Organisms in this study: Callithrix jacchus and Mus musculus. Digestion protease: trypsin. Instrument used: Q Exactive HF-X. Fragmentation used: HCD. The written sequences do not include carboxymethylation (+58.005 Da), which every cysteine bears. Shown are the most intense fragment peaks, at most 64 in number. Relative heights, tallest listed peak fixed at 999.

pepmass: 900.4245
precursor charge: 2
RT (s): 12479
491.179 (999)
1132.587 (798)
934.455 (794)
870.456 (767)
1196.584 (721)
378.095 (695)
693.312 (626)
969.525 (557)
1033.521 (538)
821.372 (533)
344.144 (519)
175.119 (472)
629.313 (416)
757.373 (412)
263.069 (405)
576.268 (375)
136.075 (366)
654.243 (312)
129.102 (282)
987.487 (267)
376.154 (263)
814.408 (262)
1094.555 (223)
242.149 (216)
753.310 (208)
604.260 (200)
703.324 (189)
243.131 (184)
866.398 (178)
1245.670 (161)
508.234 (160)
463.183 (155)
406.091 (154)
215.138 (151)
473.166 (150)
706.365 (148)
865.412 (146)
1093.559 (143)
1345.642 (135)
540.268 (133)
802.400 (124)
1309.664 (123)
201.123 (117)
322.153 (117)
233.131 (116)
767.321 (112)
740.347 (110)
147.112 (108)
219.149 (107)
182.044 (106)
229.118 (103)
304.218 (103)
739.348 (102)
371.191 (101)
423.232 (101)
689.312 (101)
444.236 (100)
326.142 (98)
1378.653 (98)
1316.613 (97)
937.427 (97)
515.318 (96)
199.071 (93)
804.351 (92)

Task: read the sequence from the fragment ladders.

Neutral precursor mass: 1798.834 Da, from m/z 900.4245 at charge 2+.

For the y series, read from the C-terminus and start from water plus a proton (19.018):
y1 175.119: +156.101 = R
y2 322.153: +147.034 = M(+15.99)
y3 508.234: +186.081 = W
y5 693.312: +185.078 = a gap consistent with A + N, or G + Q
y6 821.372: +128.060 = Q
y7 934.455: +113.083 = L/I
y8 1033.521: +99.066 = V
y9 1196.584: +163.063 = Y
y10 1309.664: +113.080 = L/I
Mass difference, last y ion to MH+: 490.18 = a stretch that the mass alone does not identify

b ladder (N-terminus first), start = proton (1.007):
b2 229.118: +228.111 = a gap consistent with D + L/I, or E + V, or M + P
b3 344.144: +115.026 = D
b4 491.179: +147.035 = M(+15.99)
b5 604.260: +113.081 = L/I
b6 767.321: +163.061 = Y
b7 866.398: +99.077 = V

Result: (228.111 Da)DM[Oxidation]LYVLQ(185.078 Da)WM[Oxidation]R, incomplete where a mass is shown. Read L as L or I.

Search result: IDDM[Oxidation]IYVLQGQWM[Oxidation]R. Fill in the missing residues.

ID weighs 228.111, for the gap of 228.111.
GQ weighs 185.080, for the gap of 185.078.
Its calculated mass is 1798.838 Da, and the precursor gives 1798.834.

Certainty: 99%
Interpreted peaks: 136.075 (imm. Y), 175.119 (y1), 201.123 (a2), 229.118 (b2), 242.149 (internal LQ), 263.069 (internal DM[Oxidation]), 322.153 (y2), 344.144 (b3), 376.154 (internal DM[Oxidation]I), 378.095 (internal DDM[Oxidation]), 444.236 (y3-64), 463.183 (a4), 473.166 (b4-18), 491.179 (b4), 508.234 (y3), 540.268 (b5-64), 576.268 (a5), 604.260 (b5), 629.313 (y5-64), 693.312 (y5), 703.324 (b6-64), 757.373 (y6-64), 767.321 (b6), 802.400 (b7-64), 804.351 (y6-17), 821.372 (y6), 866.398 (b7), 870.456 (y7-64), 934.455 (y7), 969.525 (y8-64), 1033.521 (y8), 1132.587 (y9-64), 1196.584 (y9), 1245.670 (y10-64), 1309.664 (y10)
Looks chimeric with: GRELPTAFDYVEFTR/2 at m/z 900.95, with 423.232 (y3), 814.408 (y6), 987.487 (b9), 1345.642 (y11), 1378.653 (b12)